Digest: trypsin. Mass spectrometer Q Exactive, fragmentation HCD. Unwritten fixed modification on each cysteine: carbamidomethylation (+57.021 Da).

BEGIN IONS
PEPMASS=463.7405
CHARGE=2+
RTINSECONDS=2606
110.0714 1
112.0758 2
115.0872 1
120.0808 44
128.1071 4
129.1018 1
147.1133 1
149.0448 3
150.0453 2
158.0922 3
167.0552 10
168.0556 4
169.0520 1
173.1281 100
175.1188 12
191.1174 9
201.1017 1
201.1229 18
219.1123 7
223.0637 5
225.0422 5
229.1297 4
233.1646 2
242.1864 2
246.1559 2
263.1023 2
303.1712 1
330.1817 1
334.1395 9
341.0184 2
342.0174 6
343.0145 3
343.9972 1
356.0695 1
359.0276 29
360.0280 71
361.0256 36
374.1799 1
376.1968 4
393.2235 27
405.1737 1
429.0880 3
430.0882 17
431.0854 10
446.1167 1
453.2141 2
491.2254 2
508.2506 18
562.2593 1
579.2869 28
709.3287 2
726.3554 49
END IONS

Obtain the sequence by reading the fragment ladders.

The precursor ion (m/z 463.7405, charge 2+) has a neutral mass of 925.466 Da.

y series (read from the C-terminus; start 19.018, water plus a proton):
y1 175.1188: +156.1010 = R
y2 246.1559: +71.0371 = A
y3 393.2235: +147.0676 = F
y4 508.2506: +115.0271 = D
y5 579.2869: +71.0363 = A
y6 726.3554: +147.0685 = F
Step from the last y ion to MH+: 200.12 = a gap that may be L/I + S, or T + V (this step gives no order)

That gives <200.12>FADFAR; these steps do not settle the rest.

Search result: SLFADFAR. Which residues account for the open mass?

SL accounts for the 200.12 gap (calc. 200.116).
The whole peptide comes to 925.466 Da, against 925.466 measured.

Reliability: 99%
Labelled peaks:
- 173.13: a2
- 726.36: y6
- 120.08: imm F
- 579.29: y5
- 393.22: y3
- 508.25: y4
- 201.12: b2
- 175.12: y1
- 334.14: FAD internal
- 191.12: FA-CO internal
- 219.11: FA internal
- 376.20: y3-NH3
- 229.13: y2-NH3
- 158.09: y1-NH3
- 246.16: y2
- 263.10: DF internal
- 491.23: y4-NH3
- 709.33: y6-NH3
- 405.17: ADFA internal
- 330.18: b3-H2O
- 562.26: y5-NH3